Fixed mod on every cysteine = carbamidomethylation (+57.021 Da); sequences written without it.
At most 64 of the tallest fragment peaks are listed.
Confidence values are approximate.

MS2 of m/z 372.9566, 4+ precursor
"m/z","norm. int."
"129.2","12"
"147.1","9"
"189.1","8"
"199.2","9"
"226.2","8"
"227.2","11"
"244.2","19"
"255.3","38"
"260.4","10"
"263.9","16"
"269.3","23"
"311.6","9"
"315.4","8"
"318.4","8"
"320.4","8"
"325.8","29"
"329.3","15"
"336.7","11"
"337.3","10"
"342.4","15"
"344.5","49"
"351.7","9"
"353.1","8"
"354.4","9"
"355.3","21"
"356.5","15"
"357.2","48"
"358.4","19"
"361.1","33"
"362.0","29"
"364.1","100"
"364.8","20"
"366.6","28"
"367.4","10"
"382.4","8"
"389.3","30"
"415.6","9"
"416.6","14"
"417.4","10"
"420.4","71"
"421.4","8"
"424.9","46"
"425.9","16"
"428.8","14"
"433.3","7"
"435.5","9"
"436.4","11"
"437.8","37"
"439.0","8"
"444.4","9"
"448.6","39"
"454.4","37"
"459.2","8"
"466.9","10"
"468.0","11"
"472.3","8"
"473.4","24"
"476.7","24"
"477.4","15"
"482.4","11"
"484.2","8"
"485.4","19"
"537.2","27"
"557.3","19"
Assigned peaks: 147.1 y1, 244.2 a2, 255.3 b6^3, 269.3 b4^2, 318.4 y9^3, 320.4 y6^2, 325.8 b5^2, 364.1 y7^2 or y10^3, 382.4 b6^2, 389.3 y4, 420.4 y8^2, 424.9 b11^3, 448.6 b12^3, 476.7 y9^2, 482.4 b8^2, 537.2 b4
Proposed peptide: DRQHLLSIHGNAK
Probability correct: 0.99
Mods: none
Mass error: +1.1 ppm
Explained intensity: 39%
Backbone bonds with an ion: 8 of 12
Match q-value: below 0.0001
Precursor neutral mass: 1487.797 Da

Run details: Biological source: Magallana gigas. Sample conditions: material: gill mitochondria; extract: phosphoprotein-enriched mitochondrial proteins. Peptides were generated by digestion with trypsin. Fragment masses are of low resolution, good to about 0.5 m/z.